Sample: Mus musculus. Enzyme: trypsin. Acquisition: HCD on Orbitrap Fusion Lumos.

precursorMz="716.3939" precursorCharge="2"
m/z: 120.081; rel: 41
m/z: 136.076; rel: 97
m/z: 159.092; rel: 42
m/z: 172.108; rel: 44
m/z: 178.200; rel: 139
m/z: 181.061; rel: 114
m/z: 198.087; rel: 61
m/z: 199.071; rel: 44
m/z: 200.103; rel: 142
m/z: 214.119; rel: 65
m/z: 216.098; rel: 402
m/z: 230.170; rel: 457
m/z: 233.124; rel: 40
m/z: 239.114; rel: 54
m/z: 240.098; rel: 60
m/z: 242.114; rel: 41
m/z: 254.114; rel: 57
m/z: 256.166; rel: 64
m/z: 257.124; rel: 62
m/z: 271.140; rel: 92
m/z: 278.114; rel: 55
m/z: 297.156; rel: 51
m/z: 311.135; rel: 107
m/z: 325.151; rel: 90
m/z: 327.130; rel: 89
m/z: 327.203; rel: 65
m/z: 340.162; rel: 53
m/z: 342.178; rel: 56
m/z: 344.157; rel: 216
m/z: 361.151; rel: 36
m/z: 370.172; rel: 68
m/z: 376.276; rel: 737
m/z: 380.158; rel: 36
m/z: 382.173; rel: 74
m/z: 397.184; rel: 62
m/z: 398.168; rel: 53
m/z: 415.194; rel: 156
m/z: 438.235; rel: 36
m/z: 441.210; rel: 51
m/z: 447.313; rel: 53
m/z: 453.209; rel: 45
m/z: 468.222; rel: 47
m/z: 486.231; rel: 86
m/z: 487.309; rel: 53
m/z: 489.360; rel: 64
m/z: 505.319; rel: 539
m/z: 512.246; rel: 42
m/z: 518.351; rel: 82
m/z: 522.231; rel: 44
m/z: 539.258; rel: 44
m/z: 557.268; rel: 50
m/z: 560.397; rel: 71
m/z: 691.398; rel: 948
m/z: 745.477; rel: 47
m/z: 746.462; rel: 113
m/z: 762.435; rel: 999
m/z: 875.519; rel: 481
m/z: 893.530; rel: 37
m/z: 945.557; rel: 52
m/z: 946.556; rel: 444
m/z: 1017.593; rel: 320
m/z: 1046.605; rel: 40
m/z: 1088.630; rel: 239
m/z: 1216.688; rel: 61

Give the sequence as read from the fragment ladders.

Charge 2+ and m/z 716.3939 put the neutral mass of the precursor at 1430.773 Da.

y ions: C-terminus first, starting mass water plus a proton (19.018):
y1 376.276: +357.258 = K(+229.16)
y2 505.319: +129.043 = E
y3 691.398: +186.079 = W
y4 762.435: +71.037 = A
y5 875.519: +113.084 = L/I
y6 946.556: +71.037 = A
y7 1017.593: +71.037 = A
y8 1088.630: +71.037 = A
y9 1216.688: +128.058 = Q
Between the last y ion and the whole peptide (MH+): 215.09 = a gap that could be N + T, or Q + S

With a proton (1.007) as the starting point, the b ladder from the N-terminus reads:
b2 216.098: +215.091 = a gap that could be N + T, or Q + S
b3 344.157: +128.059 = Q
b4 415.194: +71.037 = A
b5 486.231: +71.037 = A
b6 557.268: +71.037 = A

Sequence with mass gaps: [gap 215.091]QAAALAWEK[TMT6plex]. L is written for L/I.

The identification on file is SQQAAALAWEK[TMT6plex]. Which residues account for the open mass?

- SQ: calculated 215.091, observed 215.091
Whole peptide: calculated 1430.772 Da, measured 1430.773.

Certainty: very high, 99%
What each peak is: 159.09: imm W, 172.11: QA-CO internal, 198.09: b2-H2O, 199.07: b2-NH3, 200.10: QA internal, 214.12: AAA internal, 216.10: b2, 230.17: whole tag, 256.17: AAL internal, 257.12: QQ internal, 271.14: QAA internal, 327.13: b3-NH3, 327.20: AAAL internal, 342.18: QAAA internal, 344.16: b3, 376.28: y1, 397.18: b4-H2O, 398.17: b4-NH3, 415.19: b4, 468.22: b5-H2O, 486.23: b5, 487.31: y2-H2O, 505.32: y2, 539.26: b6-H2O, 557.27: b6, 691.40: y3, 762.44: y4, 875.52: y5, 946.56: y6, 1017.59: y7, 1088.63: y8, 1216.69: y9